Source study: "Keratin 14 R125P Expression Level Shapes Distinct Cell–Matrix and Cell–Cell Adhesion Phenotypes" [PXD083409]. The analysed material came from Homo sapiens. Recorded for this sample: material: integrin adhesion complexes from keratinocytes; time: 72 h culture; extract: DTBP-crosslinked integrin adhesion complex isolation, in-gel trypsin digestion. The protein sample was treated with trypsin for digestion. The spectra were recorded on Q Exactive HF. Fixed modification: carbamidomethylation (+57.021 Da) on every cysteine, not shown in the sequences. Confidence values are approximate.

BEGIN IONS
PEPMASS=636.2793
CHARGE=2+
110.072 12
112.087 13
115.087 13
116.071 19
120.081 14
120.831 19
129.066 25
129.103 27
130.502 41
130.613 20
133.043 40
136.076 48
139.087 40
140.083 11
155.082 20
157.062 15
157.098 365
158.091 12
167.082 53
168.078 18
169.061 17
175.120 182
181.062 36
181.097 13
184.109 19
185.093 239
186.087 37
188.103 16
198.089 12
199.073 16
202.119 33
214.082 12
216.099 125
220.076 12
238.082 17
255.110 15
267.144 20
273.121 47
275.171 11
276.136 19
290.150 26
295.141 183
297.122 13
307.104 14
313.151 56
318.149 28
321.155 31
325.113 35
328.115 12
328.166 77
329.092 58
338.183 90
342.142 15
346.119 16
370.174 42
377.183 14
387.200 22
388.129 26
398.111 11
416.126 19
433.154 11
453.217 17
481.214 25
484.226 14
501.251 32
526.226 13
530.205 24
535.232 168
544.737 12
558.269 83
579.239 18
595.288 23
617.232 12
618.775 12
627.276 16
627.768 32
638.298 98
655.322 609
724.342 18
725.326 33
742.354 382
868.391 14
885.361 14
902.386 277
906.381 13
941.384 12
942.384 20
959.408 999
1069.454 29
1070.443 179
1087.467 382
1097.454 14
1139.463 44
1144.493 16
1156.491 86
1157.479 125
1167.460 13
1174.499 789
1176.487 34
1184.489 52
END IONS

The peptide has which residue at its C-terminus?
Residue: arginine (R).

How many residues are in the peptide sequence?
It contains 11 residues.

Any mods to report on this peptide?
No reportable modification.

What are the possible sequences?
PSQGCSPGYYR
Estimated probability: 99%
Not ruled out: n/a

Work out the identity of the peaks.
y8 959.408, y10 1174.499, y5 655.322, y6 742.354, y9 1087.467, a2 157.098, y7 902.386, b2 185.093, b3-H2O 295.141, y1 175.120, y9-NH3 1070.443, y9-H2O++ 535.232, y10-NH3 1157.479, SQ internal 216.099, y5-NH3 638.298, y2 338.183, y10-H2O 1156.491, y4 558.269, y5++ 328.166, b3 313.151, b2-H2O 167.082, Imm-Y 136.076, SQG internal 273.121, b4 370.174, Imm-C(cam) 133.043, QG internal 186.087, y6-NH3 725.326, y3 501.251, prec-NH3++ 627.768, y2-NH3 321.155, y9-H2O 1069.454, PGY internal 318.149, PGYY internal 481.214, b5 530.205, y8-NH3 942.384, PG internal 155.082, y10-NH3++ 579.239, y6-H2O 724.342, SQ-CO internal 188.103, prec-H2O++ 627.276, QGC internal 346.119, SQG-H2O internal 255.110, y3-NH3 484.226, y7-NH3 885.361, Imm-R-NH3 112.087, y1-NH3 158.091, SQ-H2O internal 198.089, b6 617.232, SQGC internal 433.154

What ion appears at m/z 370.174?
That's b4 at m/z 370.174, in other words the first 4 residues (PSQG), charge 1+.